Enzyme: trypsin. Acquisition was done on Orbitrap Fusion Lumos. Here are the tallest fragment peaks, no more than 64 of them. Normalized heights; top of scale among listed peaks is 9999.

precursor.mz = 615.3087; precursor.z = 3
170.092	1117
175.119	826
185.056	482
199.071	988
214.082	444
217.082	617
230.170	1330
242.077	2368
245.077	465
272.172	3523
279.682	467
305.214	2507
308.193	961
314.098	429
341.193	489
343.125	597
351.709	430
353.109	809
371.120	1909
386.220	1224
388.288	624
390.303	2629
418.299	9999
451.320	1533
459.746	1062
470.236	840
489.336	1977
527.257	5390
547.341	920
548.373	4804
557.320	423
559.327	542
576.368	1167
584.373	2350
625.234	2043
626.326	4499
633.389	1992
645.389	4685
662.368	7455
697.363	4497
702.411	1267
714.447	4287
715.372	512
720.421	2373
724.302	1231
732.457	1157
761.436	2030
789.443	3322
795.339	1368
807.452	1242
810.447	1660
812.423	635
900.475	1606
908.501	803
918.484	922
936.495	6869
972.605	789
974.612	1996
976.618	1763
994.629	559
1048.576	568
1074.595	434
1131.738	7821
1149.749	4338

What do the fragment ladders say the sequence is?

Precursor m/z = 615.3087, charge = 3+, neutral mass = 1842.904 Da.

y series, read from the C-terminus, starting from water plus a proton (19.018):
y1 175.119: +156.101 = R
y2 272.172: +97.053 = P
y 625.234: +353.062 = a gap that this step does not resolve
y 724.302: +99.068 = V
y 795.339: +71.037 = A
MH+ - last y ion: 1048.57 = a gap that this step does not resolve

b series, N-terminal residue first, counted from a proton (1.007):
b1 418.299: +417.292 = L/I with the terminal +304.21
b2 489.336: +71.037 = A
b3 576.368: +87.032 = S
b4 633.389: +57.021 = G
b5 720.421: +87.032 = S
b6 807.452: +87.031 = S
b7 936.495: +129.043 = E

From b 936.495, y 795.339 and the neutral mass: 113.08 = L/I

Putting the steps together: [TMTpro]-LASGSSELAV<353.062>PR. This is not a full sequence. Leu and Ile weigh the same, so both are written L.

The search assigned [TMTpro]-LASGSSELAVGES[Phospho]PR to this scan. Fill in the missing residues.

353.062: GES[Phospho], 353.062 by calculation
The whole peptide comes to 1842.905 Da, against 1842.904 measured.

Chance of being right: 99%
Labelled peaks: 175.119 y(1) | 272.172 y(2) | 625.234 y(5) | 724.302 y(6) | 795.339 y(7) | 418.299 b(1) | 489.336 b(2) | 576.368 b(3) | 633.389 b(4) | 720.421 b(5) | 807.452 b(6) | 936.495 b(7) | 341.193 y(3)-H3PO4 | 470.236 y(4)-H3PO4 | 527.257 y(5)-H3PO4 | 626.326 y(6)-H3PO4 | 697.363 y(7)-H3PO4 | 810.447 y(8)-H3PO4 | 702.411 b(5)-H2O | 789.443 b(6)-H2O | 918.484 b(7)-H2O | 390.303 a(1) | 548.373 a(3) | 908.501 a(7) | 199.071 internal-SE-H2O | 217.082 internal-SE | 305.214 whole tag